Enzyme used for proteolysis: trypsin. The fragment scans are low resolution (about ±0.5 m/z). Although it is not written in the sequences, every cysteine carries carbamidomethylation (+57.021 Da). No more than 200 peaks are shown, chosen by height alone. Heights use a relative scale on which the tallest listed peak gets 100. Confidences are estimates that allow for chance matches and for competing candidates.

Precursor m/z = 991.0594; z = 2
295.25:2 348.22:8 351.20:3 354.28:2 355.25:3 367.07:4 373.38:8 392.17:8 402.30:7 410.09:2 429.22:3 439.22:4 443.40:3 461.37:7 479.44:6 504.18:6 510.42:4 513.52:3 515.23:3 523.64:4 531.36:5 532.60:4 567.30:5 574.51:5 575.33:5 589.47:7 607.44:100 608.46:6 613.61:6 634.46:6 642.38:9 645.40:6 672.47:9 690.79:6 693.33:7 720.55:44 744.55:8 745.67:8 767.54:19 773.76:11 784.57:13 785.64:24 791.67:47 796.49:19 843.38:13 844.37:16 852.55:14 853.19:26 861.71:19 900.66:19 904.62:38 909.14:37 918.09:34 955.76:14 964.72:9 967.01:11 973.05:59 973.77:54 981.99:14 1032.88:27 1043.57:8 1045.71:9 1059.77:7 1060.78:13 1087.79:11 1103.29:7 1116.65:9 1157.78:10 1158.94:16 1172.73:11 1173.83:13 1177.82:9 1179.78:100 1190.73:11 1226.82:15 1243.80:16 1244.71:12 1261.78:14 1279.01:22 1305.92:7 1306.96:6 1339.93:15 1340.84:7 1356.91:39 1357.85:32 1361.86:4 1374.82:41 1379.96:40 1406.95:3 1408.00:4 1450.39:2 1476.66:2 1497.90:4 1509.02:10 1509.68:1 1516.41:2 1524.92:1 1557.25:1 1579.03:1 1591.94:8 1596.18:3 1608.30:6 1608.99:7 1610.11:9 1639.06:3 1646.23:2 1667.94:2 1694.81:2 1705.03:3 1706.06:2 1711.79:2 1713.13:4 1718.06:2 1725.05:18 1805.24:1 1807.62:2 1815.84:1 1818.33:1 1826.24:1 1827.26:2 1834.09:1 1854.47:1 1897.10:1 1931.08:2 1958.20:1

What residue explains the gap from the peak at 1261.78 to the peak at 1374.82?
The gap amounts to 113.04; the matching residue is leucine or isoleucine (L/I) at residue mass 113.08.

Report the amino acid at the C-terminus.
Lysine, written K.

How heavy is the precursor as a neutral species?
First m/z − 1.00728, then × 2: 1980.104 Da.

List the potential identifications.
1. QKDTETVFQLALPHLIK (prob. 99%)

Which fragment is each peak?
354.28: b3-H2O, 355.25: b3-NH3, 373.38: y3, 510.42: y4, 574.51: a5, 589.47: y5-H2O, 607.44: y5, 608.46: y5 isotope, 720.55: y6, 784.57: b7-H2O, 791.67: y7, 861.71: b15++, 904.62: y8, 918.09: b16++ or y16-H2O++, 981.99: prec-H2O++, 1032.88: y9, 1172.73: b10-H2O, 1179.78: y10, 1190.73: b10, 1243.80: b11-H2O, 1261.78: b11, 1279.01: y11, 1361.86: y12-H2O, 1374.82: b12, 1379.96: y12, 1509.02: y13, 1608.99: b14, 1610.11: y14, 1705.03: b15-NH3, 1706.06: b15-NH3 isotope, 1725.05: y15

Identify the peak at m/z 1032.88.
m/z 1032.88 is labelled y9, which refers to the last 9 residues (QLALPHLIK), charge 1+.